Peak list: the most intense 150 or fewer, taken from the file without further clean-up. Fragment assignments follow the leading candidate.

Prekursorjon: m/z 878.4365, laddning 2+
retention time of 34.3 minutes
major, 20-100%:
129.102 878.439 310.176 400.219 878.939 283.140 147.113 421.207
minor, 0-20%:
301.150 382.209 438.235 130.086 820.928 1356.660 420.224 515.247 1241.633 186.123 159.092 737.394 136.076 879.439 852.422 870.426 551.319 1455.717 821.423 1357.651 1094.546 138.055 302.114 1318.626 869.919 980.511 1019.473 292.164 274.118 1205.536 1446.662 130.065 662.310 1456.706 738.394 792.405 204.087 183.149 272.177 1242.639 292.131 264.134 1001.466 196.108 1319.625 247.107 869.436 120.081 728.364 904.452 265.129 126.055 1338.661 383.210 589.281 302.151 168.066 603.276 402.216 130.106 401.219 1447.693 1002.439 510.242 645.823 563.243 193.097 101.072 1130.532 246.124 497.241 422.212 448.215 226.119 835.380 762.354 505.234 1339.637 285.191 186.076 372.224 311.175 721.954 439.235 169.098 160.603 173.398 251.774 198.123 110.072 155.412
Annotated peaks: 129.102 = y1-H2O | 878.439 = precursor++ | 310.176 = y2 | 400.219 = b4 | 878.939 = precursor++ 13C | 283.140 = b3-H2O | 147.113 = y1 | 421.207 = y3-NH3 | 301.150 = b3 | 382.209 = b4-H2O | 438.235 = y3 | 130.086 = y1-NH3 | 820.928 = y13++ | 1356.660 = y10 | 420.224 = y3-H2O | 515.247 = b5 | 1241.633 = y9 | 186.123 = int. GK | 159.092 = Imm-W | 737.394 = y5 | 136.076 = Imm-Y | 879.439 = precursor++ 13C2 | 852.422 = y6 | 870.426 = precursor-NH3++ 13C | 551.319 = y4 | 1455.717 = y11 | 821.423 = y13++ 13C | 1094.546 = y8 | 302.114 = int. DW | 1318.626 = b11 | 869.919 = precursor-NH3++ | 980.511 = y7 | 1019.473 = b9 | 292.164 = y2-H2O | 274.118 = int. DW-CO | 1205.536 = b10 | 662.310 = b6 | 738.394 = y5 13C | 792.405 = y12++ | 1242.639 = y9 13C | 1001.466 = b9-H2O | 1319.625 = b11 13C | 869.436 = precursor-H2O++ | 120.081 = Imm-F | 728.364 = y11++ | 904.452 = b8 | 1338.661 = y10-H2O | 383.210 = b4-H2O 13C | 302.151 = b3 13C | 603.276 = b10++ | 130.106 = y1-H2O 13C | 401.219 = b4 13C | 1002.439 = b9-NH3 | 510.242 = b9++ | 101.072 = Imm-Q | 497.241 = b5-H2O | 422.212 = y3-NH3 13C | 835.380 = y6-NH3 | 1339.637 = y10-NH3 | 285.191 = int. GKV | 372.224 = a4 | 439.235 = y3 13C
Rank 1: DGKVDFNKDWIQYK
Probability correct: 99%
Modified residues: none
Monoisotopic mass: 1754.8628 Da
Matched intensity: 85%
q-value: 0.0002
Taxon: Salmo salar
Order not shown by the fragments: none

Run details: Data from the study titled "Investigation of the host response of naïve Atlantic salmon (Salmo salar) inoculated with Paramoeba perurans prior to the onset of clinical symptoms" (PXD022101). Material from Salmo salar was analysed. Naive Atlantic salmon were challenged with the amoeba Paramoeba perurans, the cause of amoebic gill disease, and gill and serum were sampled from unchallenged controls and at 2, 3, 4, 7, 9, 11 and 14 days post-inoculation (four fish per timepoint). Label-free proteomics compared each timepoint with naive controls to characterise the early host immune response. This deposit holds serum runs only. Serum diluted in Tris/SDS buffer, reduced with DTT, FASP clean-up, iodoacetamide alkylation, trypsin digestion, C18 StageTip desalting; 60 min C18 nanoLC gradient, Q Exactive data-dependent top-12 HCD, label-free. Protein cleavage by trypsin. Run on Q Exactive, fragmented with HCD.